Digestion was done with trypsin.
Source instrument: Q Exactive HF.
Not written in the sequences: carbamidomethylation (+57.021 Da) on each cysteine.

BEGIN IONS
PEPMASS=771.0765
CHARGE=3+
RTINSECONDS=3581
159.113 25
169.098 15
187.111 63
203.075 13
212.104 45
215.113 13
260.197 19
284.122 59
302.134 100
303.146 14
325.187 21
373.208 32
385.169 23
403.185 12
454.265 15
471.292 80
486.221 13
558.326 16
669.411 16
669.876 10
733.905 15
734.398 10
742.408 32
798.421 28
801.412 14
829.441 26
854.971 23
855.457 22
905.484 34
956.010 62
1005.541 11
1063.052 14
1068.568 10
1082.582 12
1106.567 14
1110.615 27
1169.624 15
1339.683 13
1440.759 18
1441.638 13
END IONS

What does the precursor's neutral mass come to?
The neutral mass is 2310.208 Da, from (m/z − 1.00728) × 3.

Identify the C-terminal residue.
Residue: lysine (K).

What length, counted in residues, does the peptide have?
Length: 22 residues.

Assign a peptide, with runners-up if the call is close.
VSDVTTLEEARPAISPSSPNIK
Match confidence: 0.95
Alternatives: none

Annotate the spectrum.
302.134  b3
471.292  y4
187.111  b2
956.010  y18(2+)
284.122  b3-18
212.104  int(PN)
905.484  y17(2+)
742.408  y7
798.421  y15(2+)
1110.615  y11
829.441  y8
159.113  a2
854.971  y16(2+)
325.187  int(PNI)
260.197  y2
558.326  y5
733.905  y14(2+)
169.098  b2-18
454.265  y4-17
1063.052  y20(2+)
1106.567  y21(2+)
403.185  int(SDVT)
1005.541  y19(2+)

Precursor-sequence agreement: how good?
The expected m/z is 771.0762, making the error +0.4 ppm.

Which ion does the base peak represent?
m/z 302.134 is assigned as b3, that is, the first 3 residues (VSD), charge 1+.

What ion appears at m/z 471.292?
The peak at m/z 471.292 belongs to y4, i.e. the last 4 residues (PNIK), charge 1+.

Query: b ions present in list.
b2 and b3.